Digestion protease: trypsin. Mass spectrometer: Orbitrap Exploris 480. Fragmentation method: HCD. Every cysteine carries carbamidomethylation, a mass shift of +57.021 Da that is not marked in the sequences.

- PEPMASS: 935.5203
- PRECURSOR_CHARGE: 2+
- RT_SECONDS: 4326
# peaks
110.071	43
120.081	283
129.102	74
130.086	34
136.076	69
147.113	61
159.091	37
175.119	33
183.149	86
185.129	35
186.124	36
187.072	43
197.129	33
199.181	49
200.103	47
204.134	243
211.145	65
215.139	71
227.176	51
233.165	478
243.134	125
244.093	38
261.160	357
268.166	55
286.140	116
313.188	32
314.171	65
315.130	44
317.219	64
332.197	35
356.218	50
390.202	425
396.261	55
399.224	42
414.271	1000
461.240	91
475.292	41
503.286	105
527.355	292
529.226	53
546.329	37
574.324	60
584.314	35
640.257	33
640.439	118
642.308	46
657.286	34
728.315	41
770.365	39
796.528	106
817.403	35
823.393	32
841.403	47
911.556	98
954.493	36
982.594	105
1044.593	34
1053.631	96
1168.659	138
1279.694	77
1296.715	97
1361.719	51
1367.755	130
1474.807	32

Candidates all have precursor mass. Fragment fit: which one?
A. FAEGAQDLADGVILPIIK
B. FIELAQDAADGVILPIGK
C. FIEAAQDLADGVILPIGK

B.

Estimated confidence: 0.99
Peak labels:
120.081 imm F
129.102 y1-H2O
130.086 y1-NH3
147.113 y1
183.149 internal LP-CO
185.129 internal LA
186.124 y2-H2O
187.072 internal DA
199.181 internal IL-CO
200.103 internal AQ
204.134 y2
211.145 internal LP
215.139 internal IE-CO
227.176 internal IL
233.165 a2
243.134 internal IE
244.093 internal QD
261.160 b2
268.166 internal PIG
313.188 internal LAQ
314.171 internal ELA
315.130 internal AQD
317.219 y3
356.218 internal IEL
390.202 b3
396.261 y4-H2O
414.271 y4
475.292 a4
503.286 b4
527.355 y5
546.329 a5
574.324 b5
640.439 y6
796.528 y8
817.403 b7
911.556 y9
982.594 y10
1053.631 y11
1168.659 y12
1279.694 y13-NH3
1296.715 y13
1367.755 y14